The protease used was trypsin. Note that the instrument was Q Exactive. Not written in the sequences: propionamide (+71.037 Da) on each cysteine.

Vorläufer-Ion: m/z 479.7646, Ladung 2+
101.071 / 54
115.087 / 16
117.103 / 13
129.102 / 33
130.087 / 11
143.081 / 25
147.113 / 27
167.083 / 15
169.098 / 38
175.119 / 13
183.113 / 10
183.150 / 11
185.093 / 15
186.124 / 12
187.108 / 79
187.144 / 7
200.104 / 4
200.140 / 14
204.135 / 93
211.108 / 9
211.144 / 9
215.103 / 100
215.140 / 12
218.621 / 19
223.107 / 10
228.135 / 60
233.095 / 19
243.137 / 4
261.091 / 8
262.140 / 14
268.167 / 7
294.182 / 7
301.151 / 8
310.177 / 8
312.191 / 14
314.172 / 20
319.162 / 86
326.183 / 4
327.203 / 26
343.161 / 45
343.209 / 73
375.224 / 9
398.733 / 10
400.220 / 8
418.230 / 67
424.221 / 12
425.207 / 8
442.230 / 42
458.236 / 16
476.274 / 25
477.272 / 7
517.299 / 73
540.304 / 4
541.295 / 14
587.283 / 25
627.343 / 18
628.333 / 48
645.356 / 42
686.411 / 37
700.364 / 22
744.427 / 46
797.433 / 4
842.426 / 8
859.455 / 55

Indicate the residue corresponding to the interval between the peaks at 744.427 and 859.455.
That is a gap of 115.028, so it matches aspartate (D) (residue mass 115.027).

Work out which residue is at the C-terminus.
Residue: lysine (K).

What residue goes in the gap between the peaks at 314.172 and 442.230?
That is a gap of 128.058, so it matches glutamine (Q) (residue mass 128.059).

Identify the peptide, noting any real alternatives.
VDVQVVDGK (99%)

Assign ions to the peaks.
147.113 -> y1, 204.135 -> y2, 319.162 -> y3, 418.230 -> y4, 517.299 -> y5, 645.356 -> y6, 744.427 -> y7, 859.455 -> y8, 215.103 -> b2, 314.172 -> b3, 442.230 -> b4, 541.295 -> b5, 129.102 -> y1-H2O, 130.087 -> y1-NH3, 186.124 -> y2-H2O, 301.151 -> y3-H2O, 400.220 -> y4-H2O, 627.343 -> y6-H2O, 628.333 -> y6-NH3, 842.426 -> y8-NH3, 424.221 -> b4-H2O, 425.207 -> b4-NH3, 187.108 -> a2, 200.140 -> VQ-CO internal, 228.135 -> VQ internal, 327.203 -> VQV internal, 343.161 -> DVQ internal, 101.071 -> imm(Q)

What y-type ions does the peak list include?
y1, y2, y3, y4, y5, y6, y7 and y8.